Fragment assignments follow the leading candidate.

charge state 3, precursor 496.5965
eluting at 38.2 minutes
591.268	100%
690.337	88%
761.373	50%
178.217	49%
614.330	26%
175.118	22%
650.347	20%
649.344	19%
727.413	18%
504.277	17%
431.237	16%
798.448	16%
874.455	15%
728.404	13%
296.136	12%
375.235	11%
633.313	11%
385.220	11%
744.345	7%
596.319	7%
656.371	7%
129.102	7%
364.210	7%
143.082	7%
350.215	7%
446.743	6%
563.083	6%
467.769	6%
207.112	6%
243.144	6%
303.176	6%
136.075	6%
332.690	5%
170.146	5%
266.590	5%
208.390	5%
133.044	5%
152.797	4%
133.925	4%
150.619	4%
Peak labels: 175.118 (y1 +R), 303.176 (y2 +Q), 431.237 (y3 +Q), 591.268 (y4 +C(cam)), 296.136 (y4(2+)), 690.337 (y5 +V), 761.373 (y6 +A), 874.455 (y7 +L), 143.082 (b2 +AA), 385.220 (b3 +K(gg)), 614.330 (b5 +TQ), 727.413 (b6 +L), 364.210 (b6(2+)), 798.448 (b7 +A), 744.345 (y6-NH3), 596.319 (b5-H2O), 133.044 (imm C(cam))
Top candidate: AAK(gg)TQLAVC(cam)QQR
Est. probability: 99%
Monoisotopic mass: 1486.7674 Da | Precursor error: +0.2 ppm | Backbone bonds with an ion: 9 of 11 | Protein match: Peptidyl-prolyl cis-trans isomerase FKBP4 (FKBP4, Q02790) | Residues: 388-399 | Taxon: Homo sapiens | Observed mass: 1486.768 Da

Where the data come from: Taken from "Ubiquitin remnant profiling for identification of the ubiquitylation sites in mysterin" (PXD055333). Sample organism: Homo sapiens. Recorded for this sample: strain: HEK293T; material: cells; genotype: mysterin ATPase mutant (K2426A/K2775A) overexpression; extract: K-ε-GG ubiquitin remnant peptide enrichment. Proteins were digested with trypsin. Acquired on Orbitrap Fusion Lumos with HCD.